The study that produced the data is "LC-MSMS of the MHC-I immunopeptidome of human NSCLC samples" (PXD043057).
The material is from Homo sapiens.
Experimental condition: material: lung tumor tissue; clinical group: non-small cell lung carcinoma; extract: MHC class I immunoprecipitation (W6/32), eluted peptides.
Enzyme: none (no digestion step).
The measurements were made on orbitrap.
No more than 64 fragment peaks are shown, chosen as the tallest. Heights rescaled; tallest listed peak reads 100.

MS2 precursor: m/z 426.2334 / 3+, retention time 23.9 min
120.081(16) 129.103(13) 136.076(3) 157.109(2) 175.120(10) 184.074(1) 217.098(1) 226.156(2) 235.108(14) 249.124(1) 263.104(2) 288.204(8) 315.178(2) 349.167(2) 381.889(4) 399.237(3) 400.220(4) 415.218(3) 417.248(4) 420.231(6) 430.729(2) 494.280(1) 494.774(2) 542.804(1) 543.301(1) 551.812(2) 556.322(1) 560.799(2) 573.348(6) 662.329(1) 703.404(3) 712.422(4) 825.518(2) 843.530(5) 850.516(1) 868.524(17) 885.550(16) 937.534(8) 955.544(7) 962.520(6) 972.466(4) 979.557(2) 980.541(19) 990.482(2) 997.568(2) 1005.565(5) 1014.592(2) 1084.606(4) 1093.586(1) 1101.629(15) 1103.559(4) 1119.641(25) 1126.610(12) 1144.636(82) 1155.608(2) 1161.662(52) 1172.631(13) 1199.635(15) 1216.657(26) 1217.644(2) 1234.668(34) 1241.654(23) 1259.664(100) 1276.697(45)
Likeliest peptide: DFERRRELR
Certainty: 0.99
Modifications: none | Precursor mass error: -1.0 ppm | Share of listed intensity explained: 44% | Backbone bonds with an ion: 7 of 8 | Measured neutral mass: 1275.678 Da | Stretches of unproven order: none
Peaks accounted for: y1 175.120, y2 288.204, y3 417.248, y4 573.348, y6 885.550, y7 1014.592, y8 1161.662, b2 263.104, b6^2 430.729, y1-H2O 157.109, y3-H2O 399.237, y3-NH3 400.220, y4-NH3 556.322, y5-NH3 712.422, y6-NH3 868.524, y7-NH3 997.568, y8-NH3 1144.636, b7-NH3 972.466, a2 235.108, precursor-H2O^3 420.231, precursor 1276.697, imm(F) 120.081